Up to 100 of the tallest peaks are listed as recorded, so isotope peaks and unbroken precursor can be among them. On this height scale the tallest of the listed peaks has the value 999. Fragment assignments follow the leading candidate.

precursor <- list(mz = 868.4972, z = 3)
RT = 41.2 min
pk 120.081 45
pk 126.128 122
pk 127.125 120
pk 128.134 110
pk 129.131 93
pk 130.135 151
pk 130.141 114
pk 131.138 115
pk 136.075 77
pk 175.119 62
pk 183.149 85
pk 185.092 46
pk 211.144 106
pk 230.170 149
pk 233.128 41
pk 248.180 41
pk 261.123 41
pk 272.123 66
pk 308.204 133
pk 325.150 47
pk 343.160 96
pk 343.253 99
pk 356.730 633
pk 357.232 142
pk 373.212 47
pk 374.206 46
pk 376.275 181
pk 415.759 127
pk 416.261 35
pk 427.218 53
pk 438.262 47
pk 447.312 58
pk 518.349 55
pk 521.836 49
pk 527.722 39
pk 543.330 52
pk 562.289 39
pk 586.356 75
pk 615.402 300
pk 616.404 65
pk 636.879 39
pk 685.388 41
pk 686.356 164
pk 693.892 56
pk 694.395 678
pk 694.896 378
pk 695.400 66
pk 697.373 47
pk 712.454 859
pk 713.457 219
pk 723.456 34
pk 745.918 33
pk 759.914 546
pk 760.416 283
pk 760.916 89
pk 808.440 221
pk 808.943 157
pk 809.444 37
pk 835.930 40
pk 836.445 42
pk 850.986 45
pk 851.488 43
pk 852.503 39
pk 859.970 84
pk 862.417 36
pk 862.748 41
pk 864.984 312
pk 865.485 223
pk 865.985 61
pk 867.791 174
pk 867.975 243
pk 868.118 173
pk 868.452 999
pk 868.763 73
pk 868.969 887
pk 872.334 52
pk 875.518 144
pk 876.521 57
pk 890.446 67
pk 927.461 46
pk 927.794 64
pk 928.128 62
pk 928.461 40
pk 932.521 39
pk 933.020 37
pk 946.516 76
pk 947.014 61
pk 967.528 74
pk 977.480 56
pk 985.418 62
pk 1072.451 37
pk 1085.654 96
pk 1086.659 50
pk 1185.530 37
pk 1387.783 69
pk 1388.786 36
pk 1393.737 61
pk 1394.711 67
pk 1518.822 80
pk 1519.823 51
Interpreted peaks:
  126.13 reporter ion
  127.13 reporter ion
  128.13 reporter ion
  129.13 reporter ion
  130.14 reporter ion
  130.14 reporter ion
  131.14 reporter ion
  136.08 immonium Y
  183.15 internal PI-CO
  211.14 internal PI
  230.17 intact tag
  233.13 internal YP-CO
  261.12 internal YP
  308.20 y4(2+)
  356.73 y5(2+)
  357.23 y5(2+) 13C
  374.21 internal PIY
  376.28 y1
  415.76 b3(2+)
  416.26 b3(2+) 13C
  438.26 y6(2+)
  447.31 y2
  518.35 y3
  521.84 b5(2+)
  543.33 y8(2+)
  586.36 b6(2+)
  615.40 y4
  616.40 y4 13C
  636.88 b7(2+)
  685.39 b8-H2O(2+)
  694.40 b8(2+)
  694.90 b8(2+) 13C
  695.40 b8(2+) 13C2
  712.45 y5
  713.46 y5 13C
  759.91 b9(2+)
  760.42 b9(2+) 13C
  760.92 b9(2+) 13C2
  808.44 b10(2+)
  808.94 b10(2+) 13C
  809.44 b10(2+) 13C2
  864.98 b11(2+)
  865.49 b11(2+) 13C
  865.99 b11(2+) 13C2
  875.52 y6
  876.52 y6 13C
  946.52 b12(2+)
  947.01 b12(2+) 13C
  1085.65 y8
  1086.66 y8 13C
  1387.78 b8
  1388.79 b8 13C
  1518.82 b9
  1519.82 b9 13C
Possible sequences:
#1 (tmt)-QK(tmt)DVIETDMPIYPPAAK(tmt) 99%
Modified residues: a TMT 6/10/11-plex tag on the N-terminus, a TMT 6/10/11-plex tag on K2 and a TMT 6/10/11-plex tag on K17; Chemical formula: C110[13C]12H198N23[15N]3O33S; Intensity explained: 64%; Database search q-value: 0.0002; Neutral mass: 2602.470 Da; Order not shown by the fragments: Q1-D3, V4-I5

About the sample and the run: Species: Oceanidesulfovibrio marinus. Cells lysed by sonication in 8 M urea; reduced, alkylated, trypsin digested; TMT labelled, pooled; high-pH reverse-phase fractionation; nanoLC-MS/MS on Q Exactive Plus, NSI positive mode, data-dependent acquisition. Conditions of this sample: run type: fraction series; strain: CS1; material: cells. Peptides were generated by digestion with trypsin. Fragmentation by HCD; spectra measured on Q Exactive Plus.